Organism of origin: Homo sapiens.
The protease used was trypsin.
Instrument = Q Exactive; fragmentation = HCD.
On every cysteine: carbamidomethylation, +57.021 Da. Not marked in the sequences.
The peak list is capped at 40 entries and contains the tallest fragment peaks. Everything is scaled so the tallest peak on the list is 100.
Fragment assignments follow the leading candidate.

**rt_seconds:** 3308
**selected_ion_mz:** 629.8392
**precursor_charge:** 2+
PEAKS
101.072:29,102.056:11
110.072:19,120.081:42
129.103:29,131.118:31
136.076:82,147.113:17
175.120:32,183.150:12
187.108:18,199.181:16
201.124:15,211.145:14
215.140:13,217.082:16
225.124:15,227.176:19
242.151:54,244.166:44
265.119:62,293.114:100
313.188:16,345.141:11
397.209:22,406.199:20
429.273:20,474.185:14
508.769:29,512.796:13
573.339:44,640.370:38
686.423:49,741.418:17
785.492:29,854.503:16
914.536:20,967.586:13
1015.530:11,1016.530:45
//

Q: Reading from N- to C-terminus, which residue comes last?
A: That is arginine (R).

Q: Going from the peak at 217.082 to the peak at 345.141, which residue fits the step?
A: Observed difference: 128.059. Matching residue: glutamine (Q). Residue mass: 128.059.

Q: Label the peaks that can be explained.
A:
175.120  y1 +R
573.339  y5
686.423  y6 +L
785.492  y7 +V
914.536  y8 +E
217.082  b2 +TD
345.141  b3 +Q
474.185  b4 +E
512.796  y9-H2O²⁺
101.072  immonium Q
102.056  immonium E

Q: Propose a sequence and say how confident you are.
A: TDQEVLGELVR, secure, 99%